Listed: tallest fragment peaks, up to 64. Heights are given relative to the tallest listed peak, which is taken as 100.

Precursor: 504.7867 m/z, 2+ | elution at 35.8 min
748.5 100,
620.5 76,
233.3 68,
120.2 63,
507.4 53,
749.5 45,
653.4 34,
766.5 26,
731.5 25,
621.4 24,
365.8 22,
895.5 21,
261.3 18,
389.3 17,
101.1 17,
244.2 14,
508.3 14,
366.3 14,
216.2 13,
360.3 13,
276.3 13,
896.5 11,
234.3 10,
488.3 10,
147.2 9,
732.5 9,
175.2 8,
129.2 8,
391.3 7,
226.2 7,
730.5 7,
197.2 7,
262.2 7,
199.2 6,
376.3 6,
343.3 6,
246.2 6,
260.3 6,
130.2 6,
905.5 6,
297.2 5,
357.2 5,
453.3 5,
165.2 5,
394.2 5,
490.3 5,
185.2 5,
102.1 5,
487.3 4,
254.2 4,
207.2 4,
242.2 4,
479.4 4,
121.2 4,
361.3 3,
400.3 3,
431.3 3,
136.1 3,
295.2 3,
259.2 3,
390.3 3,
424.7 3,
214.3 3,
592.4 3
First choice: LFQLFNAR
Conf.: 0.99
Elemental formula: C48H73N13O11
Backbone bonds with an ion: 7 of 7
Observed mass: 1007.559 Da
Order taken from the database: none
Peak assignments:
- 175.2: y1 +R
- 246.2: y2 +A
- 360.3: y3 +N
- 507.4: y4 +F
- 254.2: y4(2+)
- 620.5: y5 +L
- 748.5: y6 +Q
- 895.5: y7 +F
- 261.3: b2 +LF
- 389.3: b3 +Q
- 343.3: y3-NH3
- 490.3: y4-NH3
- 730.5: y6-H2O
- 731.5: y6-NH3
- 244.2: b2-NH3
- 233.3: a2
- 120.2: Imm-F
- 390.3: b3 iso1
- 508.3: y4 iso1
- 621.4: y5 iso1
- 732.5: y6-NH3 iso1
- 749.5: y6 iso1
- 896.5: y7 iso1

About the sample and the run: Species of origin: Nitrosopumilus maritimus SCM1. The sample: strain: SCM1; material: whole cells; medium: trace metal clean medium with 1 mM ammonia. Cleaved with trypsin. What were the spectra measured on? Orbitrap Fusion. The fragment scans are low resolution (about ±0.5 m/z).